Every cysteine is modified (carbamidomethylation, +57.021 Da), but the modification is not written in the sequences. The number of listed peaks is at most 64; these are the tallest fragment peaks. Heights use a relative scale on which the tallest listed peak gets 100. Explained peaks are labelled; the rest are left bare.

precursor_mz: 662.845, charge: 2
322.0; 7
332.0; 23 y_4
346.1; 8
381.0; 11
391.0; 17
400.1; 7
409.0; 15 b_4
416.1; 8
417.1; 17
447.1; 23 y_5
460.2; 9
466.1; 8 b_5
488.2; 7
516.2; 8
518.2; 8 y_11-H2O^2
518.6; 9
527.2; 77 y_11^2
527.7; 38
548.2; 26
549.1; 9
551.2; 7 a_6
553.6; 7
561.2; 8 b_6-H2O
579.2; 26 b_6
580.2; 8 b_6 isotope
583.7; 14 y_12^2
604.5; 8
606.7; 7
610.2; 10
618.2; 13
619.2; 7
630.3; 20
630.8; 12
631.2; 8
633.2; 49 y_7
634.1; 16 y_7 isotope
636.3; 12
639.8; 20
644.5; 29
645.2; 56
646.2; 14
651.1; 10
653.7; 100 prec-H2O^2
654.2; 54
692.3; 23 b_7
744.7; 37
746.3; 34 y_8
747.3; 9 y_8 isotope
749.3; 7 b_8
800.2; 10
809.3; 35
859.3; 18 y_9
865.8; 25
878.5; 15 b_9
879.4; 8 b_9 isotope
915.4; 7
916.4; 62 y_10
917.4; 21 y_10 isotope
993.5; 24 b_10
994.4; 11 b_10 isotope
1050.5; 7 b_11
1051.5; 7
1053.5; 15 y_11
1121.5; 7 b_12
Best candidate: GTIHGIIGEN(deam)GAGK
Confidence: 0.99
Chemical formula: C56H93N17O20
Calculated mass: 1323.6783 Da
Matched intensity: 52%

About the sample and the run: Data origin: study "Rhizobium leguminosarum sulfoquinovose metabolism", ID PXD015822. The origin of the sample is Rhizobium cf. leguminosarum. The sample: material: whole cell lysate; treatment: sulfoquinovose. The digestion used trypsin. For these measurements the instrument was LTQ Orbitrap Elite and fragmentation was done by CID. The fragment scans are low resolution (about ±0.5 m/z).